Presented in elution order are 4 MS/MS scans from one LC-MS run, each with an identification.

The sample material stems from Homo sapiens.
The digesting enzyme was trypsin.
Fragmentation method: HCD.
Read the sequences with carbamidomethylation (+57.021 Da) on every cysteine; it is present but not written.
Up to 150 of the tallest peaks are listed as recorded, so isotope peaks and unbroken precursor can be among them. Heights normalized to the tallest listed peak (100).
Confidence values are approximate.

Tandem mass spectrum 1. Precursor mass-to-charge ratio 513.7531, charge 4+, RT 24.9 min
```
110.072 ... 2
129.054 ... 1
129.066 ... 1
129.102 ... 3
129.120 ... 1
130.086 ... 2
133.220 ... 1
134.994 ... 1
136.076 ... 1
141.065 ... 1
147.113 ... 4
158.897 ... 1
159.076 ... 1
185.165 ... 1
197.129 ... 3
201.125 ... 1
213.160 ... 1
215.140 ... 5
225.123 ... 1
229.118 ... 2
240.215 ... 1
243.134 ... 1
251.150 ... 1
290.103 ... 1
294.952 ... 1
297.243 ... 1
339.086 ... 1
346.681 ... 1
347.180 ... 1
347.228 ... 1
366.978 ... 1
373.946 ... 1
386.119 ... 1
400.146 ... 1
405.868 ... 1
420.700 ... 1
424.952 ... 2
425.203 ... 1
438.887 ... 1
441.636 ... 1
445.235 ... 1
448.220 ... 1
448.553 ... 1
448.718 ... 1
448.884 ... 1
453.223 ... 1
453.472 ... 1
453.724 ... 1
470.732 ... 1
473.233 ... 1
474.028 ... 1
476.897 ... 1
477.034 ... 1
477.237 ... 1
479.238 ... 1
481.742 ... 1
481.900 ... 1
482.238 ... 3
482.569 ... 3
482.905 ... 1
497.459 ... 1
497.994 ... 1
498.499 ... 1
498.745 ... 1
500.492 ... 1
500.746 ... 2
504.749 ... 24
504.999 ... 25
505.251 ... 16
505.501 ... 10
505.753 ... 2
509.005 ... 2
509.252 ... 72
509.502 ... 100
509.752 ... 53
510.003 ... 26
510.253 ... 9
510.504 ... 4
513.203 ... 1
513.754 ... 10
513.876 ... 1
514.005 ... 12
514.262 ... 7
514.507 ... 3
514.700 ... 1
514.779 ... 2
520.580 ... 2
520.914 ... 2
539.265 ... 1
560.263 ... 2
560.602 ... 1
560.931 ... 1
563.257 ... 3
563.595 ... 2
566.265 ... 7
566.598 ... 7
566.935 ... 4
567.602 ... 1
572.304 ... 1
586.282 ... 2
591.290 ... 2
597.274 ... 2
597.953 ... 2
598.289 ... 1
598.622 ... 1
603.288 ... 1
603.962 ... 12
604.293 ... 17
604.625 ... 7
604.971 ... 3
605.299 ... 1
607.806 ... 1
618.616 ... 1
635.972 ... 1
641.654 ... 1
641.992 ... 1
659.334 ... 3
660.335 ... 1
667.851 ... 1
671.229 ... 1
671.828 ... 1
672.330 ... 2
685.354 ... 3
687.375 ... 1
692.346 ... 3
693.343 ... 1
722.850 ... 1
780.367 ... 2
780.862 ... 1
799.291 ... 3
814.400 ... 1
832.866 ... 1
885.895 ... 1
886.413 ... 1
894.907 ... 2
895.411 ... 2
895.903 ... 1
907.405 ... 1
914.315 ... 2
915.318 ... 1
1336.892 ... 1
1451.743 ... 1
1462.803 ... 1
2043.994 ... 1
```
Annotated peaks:
110.072 immonium H
129.102 y1-H2O
130.086 y1-NH3
147.113 y1
201.125 int TV
215.140 a2
225.123 b2-H2O
243.134 b2
251.150 int LH
346.681 y6++
347.228 y3
424.952 y14++++
425.203 y14++++ isotope
445.235 y4-NH3
453.223 y15++++
453.472 y15++++ isotope
453.724 y15++++ 2nd isotope
470.732 y8-NH3++
479.238 y8++
482.238 y12+++
482.569 y12+++ isotope
482.905 y12+++ 2nd isotope
509.252 prec-H2O++++
509.502 prec-NH3++++
509.752 prec-NH3++++ isotope
510.003 prec-NH3++++ 2nd isotope
510.253 prec-NH3++++ 3rd isotope
513.754 prec++++
514.005 prec++++ isotope
520.580 y13+++
520.914 y13+++ isotope
539.265 b9-H2O++
566.265 y14+++
566.598 y14+++ isotope
566.935 y14+++ 2nd isotope
591.290 y5
603.288 b10-H2O++
603.962 y15+++
604.293 y15+++ isotope
604.625 y15+++ 2nd isotope
607.806 y10++
635.972 b16+++
641.654 y16+++
641.992 y16+++ isotope
671.828 b11-H2O++
672.330 y11++
692.346 y6
693.343 y6 isotope
722.850 y12++
780.367 y13++
780.862 y13++ isotope
894.907 b15-H2O++
895.411 b15-H2O++ isotope
Interpretation: EILHN[+0.9840]TEKEQHTEDTVK
Est. probability: 0.90
Next best: EILHNTEKEQ[+0.9840]HTEDTVK - 0.10
The site of the modification is ambiguous.

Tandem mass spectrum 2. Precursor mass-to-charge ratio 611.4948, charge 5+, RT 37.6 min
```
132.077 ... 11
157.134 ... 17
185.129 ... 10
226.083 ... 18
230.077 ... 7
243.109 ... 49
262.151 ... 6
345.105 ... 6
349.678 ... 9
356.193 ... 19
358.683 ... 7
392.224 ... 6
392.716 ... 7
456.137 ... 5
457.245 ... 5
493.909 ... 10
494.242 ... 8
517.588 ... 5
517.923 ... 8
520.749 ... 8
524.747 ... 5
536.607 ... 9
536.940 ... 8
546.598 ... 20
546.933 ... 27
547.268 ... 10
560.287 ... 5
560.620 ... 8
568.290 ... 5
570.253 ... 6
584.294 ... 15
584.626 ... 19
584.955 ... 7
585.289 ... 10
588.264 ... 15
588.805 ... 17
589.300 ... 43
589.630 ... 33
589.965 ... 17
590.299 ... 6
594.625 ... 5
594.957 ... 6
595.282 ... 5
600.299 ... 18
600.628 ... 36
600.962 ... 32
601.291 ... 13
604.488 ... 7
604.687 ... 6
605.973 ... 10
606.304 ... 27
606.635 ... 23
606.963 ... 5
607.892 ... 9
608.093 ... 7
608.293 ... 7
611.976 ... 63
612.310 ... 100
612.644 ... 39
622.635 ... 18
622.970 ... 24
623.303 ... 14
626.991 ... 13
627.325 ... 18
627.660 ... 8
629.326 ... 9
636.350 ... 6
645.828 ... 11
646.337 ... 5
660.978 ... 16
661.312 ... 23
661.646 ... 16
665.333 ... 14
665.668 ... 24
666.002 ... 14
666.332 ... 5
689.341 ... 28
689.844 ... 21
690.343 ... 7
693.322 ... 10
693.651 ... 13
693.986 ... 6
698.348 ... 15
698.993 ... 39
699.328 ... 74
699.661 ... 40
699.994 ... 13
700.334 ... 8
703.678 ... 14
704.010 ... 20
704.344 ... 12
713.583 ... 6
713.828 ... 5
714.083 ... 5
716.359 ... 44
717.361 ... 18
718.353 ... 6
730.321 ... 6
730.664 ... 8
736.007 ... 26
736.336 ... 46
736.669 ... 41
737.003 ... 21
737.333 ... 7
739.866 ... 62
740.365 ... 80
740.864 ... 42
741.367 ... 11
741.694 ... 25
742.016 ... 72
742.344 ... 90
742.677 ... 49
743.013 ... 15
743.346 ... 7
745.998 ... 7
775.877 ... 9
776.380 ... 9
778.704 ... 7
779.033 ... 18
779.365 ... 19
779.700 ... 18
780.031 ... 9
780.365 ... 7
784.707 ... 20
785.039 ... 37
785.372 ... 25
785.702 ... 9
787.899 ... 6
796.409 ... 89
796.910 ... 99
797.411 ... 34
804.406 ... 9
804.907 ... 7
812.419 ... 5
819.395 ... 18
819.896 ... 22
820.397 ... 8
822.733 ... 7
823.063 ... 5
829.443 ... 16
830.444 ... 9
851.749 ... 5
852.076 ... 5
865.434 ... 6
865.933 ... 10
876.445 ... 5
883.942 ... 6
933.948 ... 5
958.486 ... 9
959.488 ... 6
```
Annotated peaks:
262.151 y2
345.105 int NDD
349.678 b7-H2O++
358.683 b7++
493.909 y13+++
494.242 y13+++ isotope
517.588 y14+++
517.923 y14+++ isotope
520.749 y9++
546.598 y15+++
546.933 y15+++ isotope
547.268 y15+++ 2nd isotope
584.294 y16+++
584.626 y16+++ isotope
607.892 prec-NH3^5
608.093 prec-NH3^5 isotope
608.293 prec-NH3^5 2nd isotope
622.635 y17+++
622.970 y17+++ isotope
623.303 y17+++ 2nd isotope
629.326 b6
660.978 y18+++
661.312 y18+++ isotope
661.646 y18+++ 2nd isotope
698.348 b7-H2O
698.993 y19+++
699.328 b7-NH3
700.334 b7-NH3 isotope
704.010 b20+++
704.344 b20+++ isotope
716.359 b7
717.361 b7 isotope
740.365 y13++
740.864 y13++ isotope
741.367 y13++ 2nd isotope
775.877 y14++
776.380 y14++ isotope
812.419 b8-NH3
819.395 y15++
819.896 y15++ isotope
820.397 y15++ 2nd isotope
829.443 b8
830.444 b8 isotope
933.948 b18-NH3++
958.486 b9
959.488 b9 isotope
Interpretation: KALDSNSLENDDLSAPGREPGHFNPESR as its M+1 isotope
Est. probability: 0.90

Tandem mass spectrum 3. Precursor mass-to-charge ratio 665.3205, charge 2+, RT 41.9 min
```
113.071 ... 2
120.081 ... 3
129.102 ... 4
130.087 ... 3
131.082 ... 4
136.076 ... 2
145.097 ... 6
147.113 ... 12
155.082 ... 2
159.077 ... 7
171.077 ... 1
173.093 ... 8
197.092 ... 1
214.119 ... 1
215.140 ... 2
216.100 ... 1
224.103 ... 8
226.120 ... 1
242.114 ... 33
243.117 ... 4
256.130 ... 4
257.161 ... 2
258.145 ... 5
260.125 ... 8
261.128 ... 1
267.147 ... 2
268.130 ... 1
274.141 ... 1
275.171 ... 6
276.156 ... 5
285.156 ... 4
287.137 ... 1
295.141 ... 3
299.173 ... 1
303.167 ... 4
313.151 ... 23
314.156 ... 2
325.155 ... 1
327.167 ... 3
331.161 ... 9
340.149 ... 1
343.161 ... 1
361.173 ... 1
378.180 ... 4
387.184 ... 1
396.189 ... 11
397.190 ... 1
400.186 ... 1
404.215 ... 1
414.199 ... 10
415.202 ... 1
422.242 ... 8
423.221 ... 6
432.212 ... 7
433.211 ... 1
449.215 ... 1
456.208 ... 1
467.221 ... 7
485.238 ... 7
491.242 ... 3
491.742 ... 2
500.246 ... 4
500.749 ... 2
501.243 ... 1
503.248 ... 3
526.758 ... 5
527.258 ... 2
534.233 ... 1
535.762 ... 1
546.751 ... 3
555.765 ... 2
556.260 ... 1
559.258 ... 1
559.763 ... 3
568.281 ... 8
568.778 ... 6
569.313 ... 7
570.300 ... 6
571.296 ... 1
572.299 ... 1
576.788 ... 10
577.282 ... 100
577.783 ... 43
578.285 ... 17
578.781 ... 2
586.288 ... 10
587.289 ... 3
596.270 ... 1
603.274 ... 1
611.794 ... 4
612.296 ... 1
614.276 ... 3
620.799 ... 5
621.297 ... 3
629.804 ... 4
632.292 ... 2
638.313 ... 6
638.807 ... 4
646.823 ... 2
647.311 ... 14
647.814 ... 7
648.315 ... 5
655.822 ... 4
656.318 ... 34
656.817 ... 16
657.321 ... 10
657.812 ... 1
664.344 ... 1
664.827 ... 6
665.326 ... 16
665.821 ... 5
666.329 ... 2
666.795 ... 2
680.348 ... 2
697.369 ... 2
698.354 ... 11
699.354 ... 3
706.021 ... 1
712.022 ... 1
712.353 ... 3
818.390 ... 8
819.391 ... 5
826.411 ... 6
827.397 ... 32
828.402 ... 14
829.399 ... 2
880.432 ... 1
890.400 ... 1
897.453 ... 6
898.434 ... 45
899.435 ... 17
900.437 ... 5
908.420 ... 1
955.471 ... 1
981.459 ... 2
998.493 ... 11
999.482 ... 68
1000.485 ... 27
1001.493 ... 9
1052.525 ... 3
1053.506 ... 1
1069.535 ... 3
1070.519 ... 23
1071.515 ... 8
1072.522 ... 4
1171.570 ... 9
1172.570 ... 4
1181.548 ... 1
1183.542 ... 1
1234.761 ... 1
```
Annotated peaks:
120.081 immonium F
129.102 y1-H2O
130.087 y1-NH3
131.082 a2
145.097 int TA-CO
147.113 y1
155.082 int TA-H2O
159.077 b2
173.093 int TA
242.114 b3-H2O
243.117 b3-H2O isotope
256.130 int TAT-H2O
257.161 y2-H2O
258.145 y2-NH3
260.125 b3
261.128 b3 isotope
274.141 int TAT
275.171 y2
303.167 a4
313.151 b4-H2O
314.156 b4-H2O isotope
331.161 b4
361.173 int STAT
404.215 a5
414.199 y6++
422.242 y3
432.212 b5
485.238 b6-H2O
491.242 y8-H2O++
491.742 y8-H2O++ isotope
500.246 y8++
500.749 y8++ isotope
503.248 b6
526.758 y9-H2O++
527.258 y9-H2O++ isotope
535.762 y9++
569.313 y4
577.282 y10-H2O++
577.783 y10-H2O++ isotope
578.285 y10-H2O++ 2nd isotope
586.288 y10++
614.276 b7-H2O
620.799 y11-H2O++
621.297 y11-H2O++ isotope
629.804 y11++
632.292 b7
656.318 prec-H2O++
656.817 prec-H2O++ isotope
657.321 prec-H2O++ 2nd isotope
665.326 prec++
698.354 y5
699.354 y5 isotope
827.397 y6
828.402 y6 isotope
829.399 y6 2nd isotope
880.432 y7-H2O
890.400 b9-H2O
898.434 y7
899.435 y7 isotope
900.437 y7 2nd isotope
999.482 y8
1000.485 y8 isotope
1001.493 y8 2nd isotope
1070.519 y9
1071.515 y9 isotope
1072.522 y9 2nd isotope
1171.570 y10
1172.570 y10 isotope
1183.542 b11
Interpretation: ASTATAEQ[+0.9840]FFQK
Est. probability: 0.95

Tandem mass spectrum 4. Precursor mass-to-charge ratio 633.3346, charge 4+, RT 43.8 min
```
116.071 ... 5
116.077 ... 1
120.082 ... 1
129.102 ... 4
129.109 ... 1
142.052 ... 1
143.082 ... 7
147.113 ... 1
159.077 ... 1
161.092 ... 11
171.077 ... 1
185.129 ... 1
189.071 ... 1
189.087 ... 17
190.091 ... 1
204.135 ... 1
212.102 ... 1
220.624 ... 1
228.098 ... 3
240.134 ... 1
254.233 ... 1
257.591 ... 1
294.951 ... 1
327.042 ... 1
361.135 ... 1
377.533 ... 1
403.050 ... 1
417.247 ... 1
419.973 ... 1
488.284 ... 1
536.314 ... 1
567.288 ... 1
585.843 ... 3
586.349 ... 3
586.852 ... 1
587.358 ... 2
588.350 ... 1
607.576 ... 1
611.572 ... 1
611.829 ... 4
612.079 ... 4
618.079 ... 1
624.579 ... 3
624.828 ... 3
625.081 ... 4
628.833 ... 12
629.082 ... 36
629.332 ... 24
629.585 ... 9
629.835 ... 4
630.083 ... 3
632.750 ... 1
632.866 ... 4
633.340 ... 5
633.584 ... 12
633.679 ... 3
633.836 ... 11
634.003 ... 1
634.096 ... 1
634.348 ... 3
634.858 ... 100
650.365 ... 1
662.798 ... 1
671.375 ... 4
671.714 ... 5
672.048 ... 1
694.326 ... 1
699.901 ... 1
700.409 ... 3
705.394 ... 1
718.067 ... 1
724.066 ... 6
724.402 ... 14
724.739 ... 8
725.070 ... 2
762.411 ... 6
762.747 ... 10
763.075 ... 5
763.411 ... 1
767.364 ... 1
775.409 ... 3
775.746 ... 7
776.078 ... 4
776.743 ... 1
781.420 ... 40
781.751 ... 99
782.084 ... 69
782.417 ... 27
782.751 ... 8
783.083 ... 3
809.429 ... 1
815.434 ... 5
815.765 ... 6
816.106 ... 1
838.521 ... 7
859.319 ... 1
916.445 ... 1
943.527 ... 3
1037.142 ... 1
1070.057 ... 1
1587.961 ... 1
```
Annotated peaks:
129.102 y1-H2O
147.113 y1
161.092 a2
171.077 b2-H2O
189.087 b2
190.091 b2 isotope
204.135 y2
228.098 b3-H2O
361.135 b4
417.247 y4
488.284 y5
536.314 y10++
585.843 y11++
586.349 y11++ isotope
586.852 y11++ 2nd isotope
611.572 y24++++
628.833 prec-H2O++++
629.082 prec-NH3++++
629.332 prec-NH3++++ isotope
629.585 prec-NH3++++ 2nd isotope
629.835 prec-NH3++++ 3rd isotope
650.365 y12++
671.375 y19+++
671.714 y19+++ isotope
672.048 y19+++ 2nd isotope
699.901 y13++
724.066 y21+++
724.402 y21+++ isotope
724.739 y21+++ 2nd isotope
725.070 y21+++ 3rd isotope
762.411 y22+++
762.747 y22+++ isotope
763.075 y22+++ 2nd isotope
763.411 y22+++ 3rd isotope
781.420 y23+++
781.751 y23+++ isotope
782.084 y23+++ 2nd isotope
782.417 y23+++ 3rd isotope
916.445 b10
943.527 y9
Interpretation: STGDGTLGRASEVEVKNEIVANVGK
Est. probability: 0.90